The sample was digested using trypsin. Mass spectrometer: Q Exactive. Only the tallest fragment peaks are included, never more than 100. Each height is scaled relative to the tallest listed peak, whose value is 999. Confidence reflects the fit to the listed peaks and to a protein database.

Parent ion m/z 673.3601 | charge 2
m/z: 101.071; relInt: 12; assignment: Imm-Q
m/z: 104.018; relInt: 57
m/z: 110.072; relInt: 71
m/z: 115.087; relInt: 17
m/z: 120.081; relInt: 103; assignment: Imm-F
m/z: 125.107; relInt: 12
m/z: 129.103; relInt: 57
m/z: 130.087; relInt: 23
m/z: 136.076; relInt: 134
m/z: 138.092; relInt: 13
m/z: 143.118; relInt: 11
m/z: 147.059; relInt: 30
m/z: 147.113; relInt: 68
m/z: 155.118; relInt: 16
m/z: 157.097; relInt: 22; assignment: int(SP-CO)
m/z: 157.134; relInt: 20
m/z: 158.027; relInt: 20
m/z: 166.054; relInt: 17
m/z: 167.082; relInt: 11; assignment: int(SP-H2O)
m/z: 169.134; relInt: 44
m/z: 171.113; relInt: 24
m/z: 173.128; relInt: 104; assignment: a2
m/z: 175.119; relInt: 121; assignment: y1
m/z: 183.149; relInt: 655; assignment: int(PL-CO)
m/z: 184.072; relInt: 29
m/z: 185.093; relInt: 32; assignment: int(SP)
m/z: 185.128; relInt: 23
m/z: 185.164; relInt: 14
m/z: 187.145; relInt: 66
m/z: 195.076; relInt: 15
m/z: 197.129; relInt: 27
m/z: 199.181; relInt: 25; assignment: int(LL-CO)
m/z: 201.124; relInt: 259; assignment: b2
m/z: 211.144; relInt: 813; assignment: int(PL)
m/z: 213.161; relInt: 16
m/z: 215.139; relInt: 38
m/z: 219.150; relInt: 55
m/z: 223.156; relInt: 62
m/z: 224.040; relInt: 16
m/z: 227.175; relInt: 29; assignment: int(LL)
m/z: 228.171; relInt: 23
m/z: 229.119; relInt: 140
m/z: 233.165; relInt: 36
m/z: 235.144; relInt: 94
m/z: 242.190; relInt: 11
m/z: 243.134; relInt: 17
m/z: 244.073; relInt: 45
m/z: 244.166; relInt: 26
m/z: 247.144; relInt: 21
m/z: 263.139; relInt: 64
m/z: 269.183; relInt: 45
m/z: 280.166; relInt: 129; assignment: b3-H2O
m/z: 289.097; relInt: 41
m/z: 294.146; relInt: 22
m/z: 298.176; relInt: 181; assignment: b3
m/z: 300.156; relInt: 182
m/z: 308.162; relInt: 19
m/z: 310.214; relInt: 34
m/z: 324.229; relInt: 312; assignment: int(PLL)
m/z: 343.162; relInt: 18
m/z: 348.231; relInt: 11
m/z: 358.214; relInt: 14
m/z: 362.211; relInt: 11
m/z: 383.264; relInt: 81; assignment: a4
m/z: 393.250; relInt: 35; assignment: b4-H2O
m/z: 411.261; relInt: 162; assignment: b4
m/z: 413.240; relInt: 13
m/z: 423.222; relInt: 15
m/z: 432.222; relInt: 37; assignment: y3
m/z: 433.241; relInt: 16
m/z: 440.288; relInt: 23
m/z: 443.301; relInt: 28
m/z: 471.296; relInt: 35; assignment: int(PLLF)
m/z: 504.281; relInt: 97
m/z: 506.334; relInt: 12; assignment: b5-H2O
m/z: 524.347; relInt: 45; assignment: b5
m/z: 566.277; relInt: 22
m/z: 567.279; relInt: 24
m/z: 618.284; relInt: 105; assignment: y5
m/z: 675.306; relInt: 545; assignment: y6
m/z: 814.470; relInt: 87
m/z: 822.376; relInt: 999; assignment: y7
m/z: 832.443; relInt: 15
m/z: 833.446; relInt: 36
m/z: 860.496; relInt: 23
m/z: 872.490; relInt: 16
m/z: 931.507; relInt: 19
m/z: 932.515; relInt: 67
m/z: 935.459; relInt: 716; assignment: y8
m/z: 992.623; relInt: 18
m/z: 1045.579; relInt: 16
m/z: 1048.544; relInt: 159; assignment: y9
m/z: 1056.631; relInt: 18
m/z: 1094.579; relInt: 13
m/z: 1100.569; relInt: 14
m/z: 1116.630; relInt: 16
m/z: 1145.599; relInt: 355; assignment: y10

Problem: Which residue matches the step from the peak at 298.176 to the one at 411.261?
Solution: The spacing comes out at 113.085. That corresponds to leucine or isoleucine (L/I), residue mass 113.084.

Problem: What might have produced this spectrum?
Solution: LSPLLFGGEQER
ID confidence: 99%

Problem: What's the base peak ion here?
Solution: It is y7 at m/z 822.376: the last 7 residues (FGGEQER), charge 1+.

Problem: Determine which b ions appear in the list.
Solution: b2, b3, b4 and b5.

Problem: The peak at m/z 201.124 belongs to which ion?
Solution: The signal at m/z 201.124 is annotated b2: the first 2 residues (LS), charge 1+.